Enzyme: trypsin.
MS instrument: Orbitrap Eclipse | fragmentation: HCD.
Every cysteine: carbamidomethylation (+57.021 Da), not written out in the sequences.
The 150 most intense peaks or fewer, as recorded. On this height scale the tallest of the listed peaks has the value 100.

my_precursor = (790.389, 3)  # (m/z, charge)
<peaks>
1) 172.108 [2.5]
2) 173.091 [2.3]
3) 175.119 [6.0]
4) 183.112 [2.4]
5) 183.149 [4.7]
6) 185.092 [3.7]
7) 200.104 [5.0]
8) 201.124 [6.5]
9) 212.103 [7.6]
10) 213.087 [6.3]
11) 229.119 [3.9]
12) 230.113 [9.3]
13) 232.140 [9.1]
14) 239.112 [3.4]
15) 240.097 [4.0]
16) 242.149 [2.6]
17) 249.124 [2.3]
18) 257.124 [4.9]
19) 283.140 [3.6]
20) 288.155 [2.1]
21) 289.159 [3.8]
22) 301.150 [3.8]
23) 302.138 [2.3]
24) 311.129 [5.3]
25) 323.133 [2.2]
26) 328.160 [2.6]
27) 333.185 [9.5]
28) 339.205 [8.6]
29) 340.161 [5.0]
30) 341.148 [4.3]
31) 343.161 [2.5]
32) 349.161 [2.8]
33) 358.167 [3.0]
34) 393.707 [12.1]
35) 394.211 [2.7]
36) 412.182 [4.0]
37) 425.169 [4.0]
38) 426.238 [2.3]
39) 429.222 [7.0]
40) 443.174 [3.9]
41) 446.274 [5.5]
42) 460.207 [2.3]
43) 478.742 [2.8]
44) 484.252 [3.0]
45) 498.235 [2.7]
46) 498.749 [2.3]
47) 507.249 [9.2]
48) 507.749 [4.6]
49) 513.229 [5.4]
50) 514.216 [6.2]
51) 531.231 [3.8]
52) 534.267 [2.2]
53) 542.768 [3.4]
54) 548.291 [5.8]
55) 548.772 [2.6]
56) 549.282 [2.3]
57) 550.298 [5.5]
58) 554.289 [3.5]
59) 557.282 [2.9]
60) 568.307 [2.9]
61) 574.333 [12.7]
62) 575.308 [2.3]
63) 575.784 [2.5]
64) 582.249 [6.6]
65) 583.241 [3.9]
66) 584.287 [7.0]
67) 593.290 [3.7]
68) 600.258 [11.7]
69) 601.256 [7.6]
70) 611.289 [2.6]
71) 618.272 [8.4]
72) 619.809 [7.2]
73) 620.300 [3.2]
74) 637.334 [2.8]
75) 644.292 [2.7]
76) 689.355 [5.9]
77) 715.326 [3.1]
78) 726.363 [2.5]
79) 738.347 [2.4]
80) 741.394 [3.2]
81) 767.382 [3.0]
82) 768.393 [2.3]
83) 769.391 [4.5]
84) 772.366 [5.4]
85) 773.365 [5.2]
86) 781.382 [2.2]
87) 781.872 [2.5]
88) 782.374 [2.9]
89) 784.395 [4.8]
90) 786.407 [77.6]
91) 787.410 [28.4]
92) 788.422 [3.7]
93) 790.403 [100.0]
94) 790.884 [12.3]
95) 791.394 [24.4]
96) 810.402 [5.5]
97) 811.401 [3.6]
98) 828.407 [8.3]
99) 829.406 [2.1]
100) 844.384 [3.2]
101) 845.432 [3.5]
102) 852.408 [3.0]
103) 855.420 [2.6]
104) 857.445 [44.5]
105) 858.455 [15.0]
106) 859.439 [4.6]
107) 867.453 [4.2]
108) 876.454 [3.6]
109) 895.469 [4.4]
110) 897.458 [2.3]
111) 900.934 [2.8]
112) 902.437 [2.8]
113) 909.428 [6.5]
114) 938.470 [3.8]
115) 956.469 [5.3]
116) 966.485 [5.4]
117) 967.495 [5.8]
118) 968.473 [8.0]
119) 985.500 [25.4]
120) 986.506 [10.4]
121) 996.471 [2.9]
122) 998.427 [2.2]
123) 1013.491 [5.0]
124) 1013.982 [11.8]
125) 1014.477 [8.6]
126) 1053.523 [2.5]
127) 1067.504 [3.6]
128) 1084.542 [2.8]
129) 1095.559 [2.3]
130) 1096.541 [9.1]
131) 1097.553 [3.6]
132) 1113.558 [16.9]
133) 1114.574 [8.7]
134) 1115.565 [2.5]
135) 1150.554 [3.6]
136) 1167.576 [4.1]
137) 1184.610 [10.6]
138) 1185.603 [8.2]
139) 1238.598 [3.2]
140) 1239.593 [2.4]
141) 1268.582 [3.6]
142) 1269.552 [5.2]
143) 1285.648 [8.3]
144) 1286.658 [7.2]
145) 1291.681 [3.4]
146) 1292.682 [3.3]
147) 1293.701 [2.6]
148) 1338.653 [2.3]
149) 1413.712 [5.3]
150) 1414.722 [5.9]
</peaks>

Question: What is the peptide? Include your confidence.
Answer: QTTEASPIQGATAQQAPDQLTGR - 99%

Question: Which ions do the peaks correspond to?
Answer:
172.11,int(AQ-CO)
173.09,int(AT)
175.12,y1
185.09,int(SP)
200.10,int(AQ)
212.10,b2-H2O
213.09,b2-NH3
230.11,b2
232.14,y2
242.15,int(IQ)
257.12,int(QQ)
283.14,int(TAQ-H2O)
301.15,int(TAQ)
328.16,int(AQQ)
333.19,y3
339.21,int(PIQ)
393.71,y7(2+)
394.21,y7(2+) iso1
412.18,int(QAPD)
429.22,y8(2+)
443.17,b4-NH3
446.27,y4
460.21,b4
484.25,y9-H2O(2+)
513.23,b5-H2O
514.22,b5-NH3
531.23,b5
548.29,y10-H2O(2+)
548.77,y10-NH3(2+)
557.28,y10(2+)
568.31,int(PIQGAT)
574.33,y5
584.29,y11-NH3(2+)
600.26,b6-H2O
601.26,b6-H2O iso1
618.27,b6
689.36,y6
715.33,b7
769.39,y7-NH3
784.40,parent-H2O(3+)
786.41,y7
787.41,y7 iso1
810.40,b8-H2O
811.40,b8-H2O iso1
828.41,b8
829.41,b8 iso1
857.45,y8
858.46,y8 iso1
867.45,y17-H2O(2+)
876.45,y17(2+)
938.47,b9-H2O
956.47,b9
967.50,y9-H2O
968.47,y9-NH3
985.50,y9
986.51,y9 iso1
996.47,b10-NH3
1013.49,b10
1067.50,b11-NH3
1084.54,b11
1095.56,y10-H2O
1096.54,y10-NH3
1097.55,y10-NH3 iso1
1113.56,y10
1167.58,b12-H2O
1184.61,y11
1185.60,y11 iso1
1238.60,b13-H2O
1239.59,b13-H2O iso1
1285.65,y12
1286.66,y12 iso1
1338.65,y13-H2O
1413.71,y14
1414.72,y14 iso1

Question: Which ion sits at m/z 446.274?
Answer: That's y4 at m/z 446.274, in other words the last 4 residues (LTGR), charge 1+.

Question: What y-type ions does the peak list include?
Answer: y1, y2, y3, y4, y5, y6, y7, y8, y9, y10, y11, y12, y14 and y17.

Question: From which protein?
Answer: Protein deacetylase HDAC6 (H671_xg20670, A0A061HX70), residues 851 to 873; number of other genes with the same peptide: 2.

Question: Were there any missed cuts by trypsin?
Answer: None present.